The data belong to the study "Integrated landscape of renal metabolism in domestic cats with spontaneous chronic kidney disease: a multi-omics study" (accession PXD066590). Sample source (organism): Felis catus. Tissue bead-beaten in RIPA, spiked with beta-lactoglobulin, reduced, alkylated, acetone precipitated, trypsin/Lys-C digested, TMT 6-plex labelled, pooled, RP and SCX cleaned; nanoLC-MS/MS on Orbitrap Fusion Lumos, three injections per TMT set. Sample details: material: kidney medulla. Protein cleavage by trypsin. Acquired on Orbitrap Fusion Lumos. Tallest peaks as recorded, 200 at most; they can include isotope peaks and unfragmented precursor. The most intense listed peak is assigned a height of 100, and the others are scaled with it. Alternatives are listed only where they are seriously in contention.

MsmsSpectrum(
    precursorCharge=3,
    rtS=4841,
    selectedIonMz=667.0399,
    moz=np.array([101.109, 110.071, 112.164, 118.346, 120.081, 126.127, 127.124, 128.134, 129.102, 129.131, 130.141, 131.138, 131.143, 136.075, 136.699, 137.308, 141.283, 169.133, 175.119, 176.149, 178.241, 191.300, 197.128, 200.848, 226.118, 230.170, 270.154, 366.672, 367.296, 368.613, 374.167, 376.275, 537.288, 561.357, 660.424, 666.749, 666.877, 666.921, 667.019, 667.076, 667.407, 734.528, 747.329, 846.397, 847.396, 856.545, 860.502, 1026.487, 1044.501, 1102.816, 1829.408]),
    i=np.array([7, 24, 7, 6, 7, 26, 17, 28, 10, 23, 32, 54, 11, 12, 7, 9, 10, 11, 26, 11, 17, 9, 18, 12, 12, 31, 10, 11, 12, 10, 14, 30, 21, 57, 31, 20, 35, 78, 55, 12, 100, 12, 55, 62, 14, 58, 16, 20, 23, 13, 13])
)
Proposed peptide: (tmt)-C(cam)NNEVPTVPVVGQK(tmt)
Confidence: 99%
PTMs: a TMT 6/10/11-plex tag on the N-terminus, carbamidomethylation on C1 and a TMT 6/10/11-plex tag on K14; Elemental formula: C81[13C]8H149N21[15N]2O26S; Theoretical neutral mass: 1998.0974 Da; Protein match: Pregnancy zone protein-like (PZP, A0ABI7YCX2); Taxon: Felis catus; Neutral mass: 1998.098 Da
Fragment matches: 376.275 -> y1 | 561.357 -> y3 | 660.424 -> y4 | 856.545 -> y6 | 747.329 -> b4 | 846.397 -> b5 | 1044.501 -> b7 | 1026.487 -> b7-H2O | 169.133 -> VP-CO internal | 197.128 -> VP internal | 230.170 -> cleaved tag | 126.127 -> reporter | 127.124 -> reporter | 128.134 -> reporter | 129.131 -> reporter | 130.141 -> reporter | 131.138 -> reporter | 131.143 -> reporter | 847.396 -> b5 isotope